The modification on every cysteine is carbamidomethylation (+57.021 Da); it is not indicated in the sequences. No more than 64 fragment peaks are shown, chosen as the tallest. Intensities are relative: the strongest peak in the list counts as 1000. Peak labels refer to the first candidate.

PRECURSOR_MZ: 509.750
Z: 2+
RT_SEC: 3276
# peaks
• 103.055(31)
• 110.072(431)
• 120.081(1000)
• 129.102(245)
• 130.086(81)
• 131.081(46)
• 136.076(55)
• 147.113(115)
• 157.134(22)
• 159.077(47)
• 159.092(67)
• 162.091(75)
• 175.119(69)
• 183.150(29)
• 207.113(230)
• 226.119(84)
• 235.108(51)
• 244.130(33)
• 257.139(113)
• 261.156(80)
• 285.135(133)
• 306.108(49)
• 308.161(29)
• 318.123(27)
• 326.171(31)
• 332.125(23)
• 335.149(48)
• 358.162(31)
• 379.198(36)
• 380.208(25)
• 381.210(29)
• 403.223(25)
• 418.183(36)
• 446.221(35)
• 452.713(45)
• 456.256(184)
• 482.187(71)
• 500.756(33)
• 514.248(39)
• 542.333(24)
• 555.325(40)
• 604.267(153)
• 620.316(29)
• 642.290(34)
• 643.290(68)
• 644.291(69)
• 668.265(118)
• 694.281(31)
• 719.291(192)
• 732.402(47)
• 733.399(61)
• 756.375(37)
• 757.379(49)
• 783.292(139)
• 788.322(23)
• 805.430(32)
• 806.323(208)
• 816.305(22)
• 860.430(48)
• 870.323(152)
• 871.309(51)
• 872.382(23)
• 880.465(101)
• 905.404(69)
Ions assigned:
131.081 a2
159.077 b2
159.092 W immonium
175.119 y1
456.256 y4
555.325 y5
642.290 b6-H2O
756.375 y6-NH3
860.430 y7
Possible sequences:
1. SASW(diox)VPPSR 40%
2. something else 60%
Measured neutral mass: 1017.485 Da

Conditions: Proteolysis was carried out with trypsin. Tandem mass spectra were obtained by HCD.